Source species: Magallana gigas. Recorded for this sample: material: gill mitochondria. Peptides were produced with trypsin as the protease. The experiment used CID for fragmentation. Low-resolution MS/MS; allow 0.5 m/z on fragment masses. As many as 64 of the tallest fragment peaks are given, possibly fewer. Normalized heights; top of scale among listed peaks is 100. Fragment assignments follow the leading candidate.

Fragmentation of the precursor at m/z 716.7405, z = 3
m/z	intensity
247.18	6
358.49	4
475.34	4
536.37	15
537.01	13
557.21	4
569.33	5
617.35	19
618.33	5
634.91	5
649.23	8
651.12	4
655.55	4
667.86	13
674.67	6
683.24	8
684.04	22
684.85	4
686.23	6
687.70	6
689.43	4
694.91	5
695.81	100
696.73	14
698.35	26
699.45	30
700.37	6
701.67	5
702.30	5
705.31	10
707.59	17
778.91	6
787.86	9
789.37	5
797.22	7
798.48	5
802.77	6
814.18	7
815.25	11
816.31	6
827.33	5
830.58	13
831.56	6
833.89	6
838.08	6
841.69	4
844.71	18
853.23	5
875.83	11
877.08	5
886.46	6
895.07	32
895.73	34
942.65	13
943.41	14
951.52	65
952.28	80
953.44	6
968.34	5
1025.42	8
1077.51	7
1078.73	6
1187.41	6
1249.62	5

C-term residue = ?
Residue: lysine (K).

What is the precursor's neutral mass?
2147.200 Da, which is the difference m/z − 1.00728 multiplied by 3.

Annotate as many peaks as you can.
951.52 = y16^2, 895.07 = y15^2, 698.35 = y6-17, 684.04 = y17^3 or b6-18, 844.71 = y14^2, 536.37 = y9^2, 943.41 = y8, 830.58 = b14^2 or y7, 667.86 = y11^2 or b17^3, 815.25 = b7, 787.86 = y13^2, 1025.42 = y17^2, 1077.51 = b9, 816.31 = b7+i, 247.18 = b2, 702.30 = b6

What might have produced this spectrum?
  VM[Oxidation]ITLQLFDKIDPEKLTK, very strong